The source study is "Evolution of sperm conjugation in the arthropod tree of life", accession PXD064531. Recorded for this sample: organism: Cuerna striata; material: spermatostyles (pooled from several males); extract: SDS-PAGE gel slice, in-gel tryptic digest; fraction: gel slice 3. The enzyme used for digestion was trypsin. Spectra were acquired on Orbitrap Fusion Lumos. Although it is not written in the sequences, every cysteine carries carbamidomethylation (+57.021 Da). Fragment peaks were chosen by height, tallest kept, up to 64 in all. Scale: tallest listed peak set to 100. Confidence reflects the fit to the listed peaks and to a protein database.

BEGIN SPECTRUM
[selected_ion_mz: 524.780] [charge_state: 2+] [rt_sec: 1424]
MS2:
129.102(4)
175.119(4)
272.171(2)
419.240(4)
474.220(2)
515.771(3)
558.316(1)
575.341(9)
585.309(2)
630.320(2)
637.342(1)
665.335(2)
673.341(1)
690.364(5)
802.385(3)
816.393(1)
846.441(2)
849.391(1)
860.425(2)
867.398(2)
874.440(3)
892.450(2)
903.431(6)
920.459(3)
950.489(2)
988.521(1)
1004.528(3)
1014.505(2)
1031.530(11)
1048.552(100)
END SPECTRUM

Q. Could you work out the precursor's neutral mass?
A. Neutral mass = 2 × (m/z − 1.00728) = 1047.545 Da.

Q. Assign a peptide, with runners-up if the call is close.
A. KTEDRPFR (confident)

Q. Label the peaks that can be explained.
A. 1048.55 = precursor, 575.34 = y4, 903.43 = y7-NH3, 690.36 = y5, 175.12 = y1, 419.24 = y3, 920.46 = y7, 802.39 = y6-NH3, 515.77 = precursor-H2O++, 874.44 = b7, 474.22 = b4, 846.44 = a7, 630.32 = b5, 558.32 = y4-NH3, 673.34 = y5-NH3

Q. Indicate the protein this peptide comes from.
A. Peptidase M12B domain-containing protein (g.35356, A0A1B6GBD3, Cuerna arida), residues 1037 to 1044; number of other genes with the same peptide: 1.